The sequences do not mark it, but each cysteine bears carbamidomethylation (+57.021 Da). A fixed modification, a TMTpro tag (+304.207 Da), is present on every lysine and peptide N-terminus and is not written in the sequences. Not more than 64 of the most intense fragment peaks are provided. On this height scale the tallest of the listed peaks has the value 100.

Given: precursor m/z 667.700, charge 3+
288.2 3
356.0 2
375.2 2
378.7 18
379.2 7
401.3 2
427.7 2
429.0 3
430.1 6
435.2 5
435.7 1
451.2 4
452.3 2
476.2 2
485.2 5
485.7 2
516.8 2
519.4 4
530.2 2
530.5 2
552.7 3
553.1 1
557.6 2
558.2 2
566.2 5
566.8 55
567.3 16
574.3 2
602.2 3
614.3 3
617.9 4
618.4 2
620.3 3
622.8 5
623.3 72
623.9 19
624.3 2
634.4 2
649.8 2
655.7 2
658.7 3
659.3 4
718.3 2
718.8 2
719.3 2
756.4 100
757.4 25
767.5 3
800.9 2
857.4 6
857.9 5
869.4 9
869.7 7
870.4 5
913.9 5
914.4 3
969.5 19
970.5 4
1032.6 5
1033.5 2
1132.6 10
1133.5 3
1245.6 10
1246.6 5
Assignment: TITFSDYLPEELLR, very strong
Mods: only the fixed ones | Formula: C86[13C]7H146N18[15N]2O28 | Calculated mass: 2000.0791 Da | Share of listed intensity explained: 71% | Backbone bonds with an ion: 9 of 13 | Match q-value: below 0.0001 | Protein match: Putative sporulation protein K (KY5_0841, A0A291Q2A6) | Taxon: Streptomyces formicae | Measured neutral mass: 2000.078 Da | Residues whose order the peaks leave open: T1-I2, S5-D6, L13-R14
Marked peaks: y6 (756.4) | b8^2 (623.3) | b7^2 (566.8) | y6+i (757.4) | b6 (969.5) | y6^2 (378.7) | b8 (1245.6) | b7 (1132.6) | y7 (869.4) | y7^2 (435.2) | b8+i (1246.6) | y8 (1032.6) | b6+i (970.5) | b2 (519.4) | y5 (659.3) | y10^2 (617.9) | b4 (767.5) | b8-18^2 (614.3) | b3 (620.3) | y2 (288.2) | b7+i (1133.5) | y8^2 (516.8) | y8+i (1033.5) | y3 (401.3)

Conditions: Source organism: Streptomyces formicae. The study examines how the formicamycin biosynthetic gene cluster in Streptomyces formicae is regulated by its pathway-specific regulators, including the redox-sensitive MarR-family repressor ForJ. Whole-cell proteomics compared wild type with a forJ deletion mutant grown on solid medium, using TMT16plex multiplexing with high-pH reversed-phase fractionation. Sample details: material: whole-cell biomass; medium: SFM agar; time: 5 days growth. Enzymatic digestion was performed using trypsin. Precursors were fragmented using CID; instrument: Orbitrap Eclipse. Expect fragment mass errors of up to 0.5 m/z.